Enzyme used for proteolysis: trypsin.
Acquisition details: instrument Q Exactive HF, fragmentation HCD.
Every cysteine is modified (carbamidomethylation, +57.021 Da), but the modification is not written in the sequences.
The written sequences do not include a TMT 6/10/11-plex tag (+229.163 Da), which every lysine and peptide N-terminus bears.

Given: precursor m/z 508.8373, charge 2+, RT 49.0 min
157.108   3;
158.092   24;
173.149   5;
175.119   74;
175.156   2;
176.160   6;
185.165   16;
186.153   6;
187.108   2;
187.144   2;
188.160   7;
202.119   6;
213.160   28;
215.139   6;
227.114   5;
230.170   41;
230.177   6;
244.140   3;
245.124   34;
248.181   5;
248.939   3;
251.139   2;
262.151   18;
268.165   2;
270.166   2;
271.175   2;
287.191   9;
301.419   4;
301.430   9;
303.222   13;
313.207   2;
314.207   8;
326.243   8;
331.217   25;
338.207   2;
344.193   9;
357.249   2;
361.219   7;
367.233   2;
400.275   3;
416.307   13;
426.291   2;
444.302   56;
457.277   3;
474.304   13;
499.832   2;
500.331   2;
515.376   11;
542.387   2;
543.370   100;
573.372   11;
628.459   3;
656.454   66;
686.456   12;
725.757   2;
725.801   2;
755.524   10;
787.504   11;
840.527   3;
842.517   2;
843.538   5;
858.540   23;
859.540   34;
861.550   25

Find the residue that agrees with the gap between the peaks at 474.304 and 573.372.
gap=99.068; residue=valine (V); residue mass=99.068

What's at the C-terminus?
Arginine (R)

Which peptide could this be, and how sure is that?
TLVLVSR
Estimated confidence: 99%

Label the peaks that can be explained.
- y1 +R, 175.119
- y2 +S, 262.151
- y3 +V, 361.219
- y4 +L, 474.304
- y5 +V, 573.372
- y5++, 287.191
- y6 +L, 686.456
- b1 +T, 331.217
- b2 +L, 444.302
- b3 +V, 543.370
- b4 +L, 656.454
- b5 +V, 755.524
- y1-H2O, 157.108
- y1-NH3, 158.092
- y2-H2O, 244.140
- y2-NH3, 245.124
- y3-NH3, 344.193
- y4-NH3, 457.277
- b2-H2O, 426.291
- a1, 303.222
- a2, 416.307
- a3, 515.376
- a4, 628.459
- prec-H2O++, 499.832
- int. LV-CO, 185.165
- int. VS, 187.108
- int. LV, 213.160
- int. LVL, 326.243
- intact tag, 230.170

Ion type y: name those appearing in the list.
y1, y2, y3, y4, y5 and y6.